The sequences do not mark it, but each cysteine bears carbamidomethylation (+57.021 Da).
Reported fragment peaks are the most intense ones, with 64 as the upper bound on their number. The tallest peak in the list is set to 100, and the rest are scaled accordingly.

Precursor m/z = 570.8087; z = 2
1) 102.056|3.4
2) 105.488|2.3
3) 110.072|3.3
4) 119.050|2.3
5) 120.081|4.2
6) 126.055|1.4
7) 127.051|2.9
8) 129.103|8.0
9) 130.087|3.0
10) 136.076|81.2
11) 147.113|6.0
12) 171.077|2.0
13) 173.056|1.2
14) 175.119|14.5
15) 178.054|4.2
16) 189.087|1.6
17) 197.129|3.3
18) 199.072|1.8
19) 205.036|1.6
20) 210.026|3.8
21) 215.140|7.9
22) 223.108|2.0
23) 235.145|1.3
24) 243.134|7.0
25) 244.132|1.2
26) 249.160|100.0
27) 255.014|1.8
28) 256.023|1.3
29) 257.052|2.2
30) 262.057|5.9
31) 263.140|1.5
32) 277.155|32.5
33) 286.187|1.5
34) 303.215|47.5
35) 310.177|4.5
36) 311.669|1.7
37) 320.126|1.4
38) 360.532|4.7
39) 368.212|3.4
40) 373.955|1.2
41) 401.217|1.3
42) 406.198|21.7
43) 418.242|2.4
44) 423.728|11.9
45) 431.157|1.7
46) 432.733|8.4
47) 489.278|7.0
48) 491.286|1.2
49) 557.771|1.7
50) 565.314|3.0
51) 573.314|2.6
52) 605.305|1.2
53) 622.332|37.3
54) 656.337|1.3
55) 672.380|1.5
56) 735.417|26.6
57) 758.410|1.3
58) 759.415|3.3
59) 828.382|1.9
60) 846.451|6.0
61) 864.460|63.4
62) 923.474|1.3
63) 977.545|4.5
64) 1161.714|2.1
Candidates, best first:
* YIEIGFDKR, 0.70
* YIQ[Deamidated]IGFDKR, 0.20
Another sequence also explains some of the peaks.
Peak labels for the leading candidate:
1) 102.056|3.4 = immonium E
2) 105.488|2.3 = unassigned
3) 110.072|3.3 = unassigned
4) 119.050|2.3 = unassigned
5) 120.081|4.2 = immonium F
6) 126.055|1.4 = unassigned
7) 127.051|2.9 = unassigned
8) 129.103|8.0 = unassigned
9) 130.087|3.0 = unassigned
10) 136.076|81.2 = immonium Y
11) 147.113|6.0 = unassigned
12) 171.077|2.0 = unassigned
13) 173.056|1.2 = unassigned
14) 175.119|14.5 = y1
15) 178.054|4.2 = unassigned
16) 189.087|1.6 = unassigned
17) 197.129|3.3 = unassigned
18) 199.072|1.8 = unassigned
19) 205.036|1.6 = unassigned
20) 210.026|3.8 = unassigned
21) 215.140|7.9 = IE-CO internal
22) 223.108|2.0 = unassigned
23) 235.145|1.3 = unassigned
24) 243.134|7.0 = IE internal
25) 244.132|1.2 = DK internal
26) 249.160|100.0 = a2
27) 255.014|1.8 = unassigned
28) 256.023|1.3 = unassigned
29) 257.052|2.2 = unassigned
30) 262.057|5.9 = unassigned
31) 263.140|1.5 = unassigned
32) 277.155|32.5 = b2
33) 286.187|1.5 = y2-NH3
34) 303.215|47.5 = y2
35) 310.177|4.5 = unassigned
36) 311.669|1.7 = y5^2
37) 320.126|1.4 = GFD internal
38) 360.532|4.7 = unassigned
39) 368.212|3.4 = y6^2
40) 373.955|1.2 = unassigned
41) 401.217|1.3 = y3-NH3
42) 406.198|21.7 = b3
43) 418.242|2.4 = y3
44) 423.728|11.9 = y7-H2O^2
45) 431.157|1.7 = unassigned
46) 432.733|8.4 = y7^2
47) 489.278|7.0 = y8^2
48) 491.286|1.2 = unassigned
49) 557.771|1.7 = unassigned
50) 565.314|3.0 = y4
51) 573.314|2.6 = unassigned
52) 605.305|1.2 = y5-NH3
53) 622.332|37.3 = y5
54) 656.337|1.3 = unassigned
55) 672.380|1.5 = unassigned
56) 735.417|26.6 = y6
57) 758.410|1.3 = unassigned
58) 759.415|3.3 = unassigned
59) 828.382|1.9 = unassigned
60) 846.451|6.0 = y7-H2O
61) 864.460|63.4 = y7
62) 923.474|1.3 = unassigned
63) 977.545|4.5 = y8
64) 1161.714|2.1 = unassigned

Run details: The sample was sourced from Homo sapiens. The peptides come from proteins digested with trypsin. For these spectra the fragmentation method was HCD.